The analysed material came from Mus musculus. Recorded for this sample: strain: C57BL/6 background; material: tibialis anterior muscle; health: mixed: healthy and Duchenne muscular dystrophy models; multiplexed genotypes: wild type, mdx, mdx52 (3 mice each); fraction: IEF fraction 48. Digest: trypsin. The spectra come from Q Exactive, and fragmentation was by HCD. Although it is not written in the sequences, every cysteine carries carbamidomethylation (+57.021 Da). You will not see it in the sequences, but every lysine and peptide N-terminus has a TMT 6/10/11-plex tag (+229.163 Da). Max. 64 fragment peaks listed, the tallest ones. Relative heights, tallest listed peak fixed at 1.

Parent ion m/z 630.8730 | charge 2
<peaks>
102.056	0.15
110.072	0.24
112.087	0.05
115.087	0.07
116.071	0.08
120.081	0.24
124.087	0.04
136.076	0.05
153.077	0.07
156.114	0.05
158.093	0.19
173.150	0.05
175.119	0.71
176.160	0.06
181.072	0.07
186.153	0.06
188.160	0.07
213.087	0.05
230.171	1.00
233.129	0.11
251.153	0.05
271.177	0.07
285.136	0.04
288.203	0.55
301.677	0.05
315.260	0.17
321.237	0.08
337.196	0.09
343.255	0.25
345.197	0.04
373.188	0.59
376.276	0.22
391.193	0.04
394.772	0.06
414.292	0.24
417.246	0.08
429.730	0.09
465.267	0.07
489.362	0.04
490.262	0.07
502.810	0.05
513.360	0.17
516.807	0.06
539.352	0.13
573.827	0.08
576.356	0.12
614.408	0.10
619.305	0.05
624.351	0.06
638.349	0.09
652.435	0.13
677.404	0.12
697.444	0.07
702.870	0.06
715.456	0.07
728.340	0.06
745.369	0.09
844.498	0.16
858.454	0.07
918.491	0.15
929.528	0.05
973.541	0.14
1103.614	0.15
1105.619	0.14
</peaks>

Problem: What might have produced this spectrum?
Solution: IAVTTEEIR, high, 99%

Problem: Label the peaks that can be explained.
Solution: Imm-E 102.056 | Imm-R-NH3 112.087 | y1-NH3 158.093 | y1 175.119 | intact tag 230.171 | y2-NH3 271.177 | y2 288.203 | a1 315.260 | b1 343.255 | b2 414.292 | y3 417.246 | b3 513.360 | b4 614.408 | b5-H2O 697.444 | b5 715.456 | b6 844.498 | y8 918.491 | b7 973.541

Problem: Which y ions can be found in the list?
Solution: y1, y2, y3 and y8.

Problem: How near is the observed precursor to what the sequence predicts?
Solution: The theoretical value, m/z 630.8717, yields a relative error of +2.1 ppm.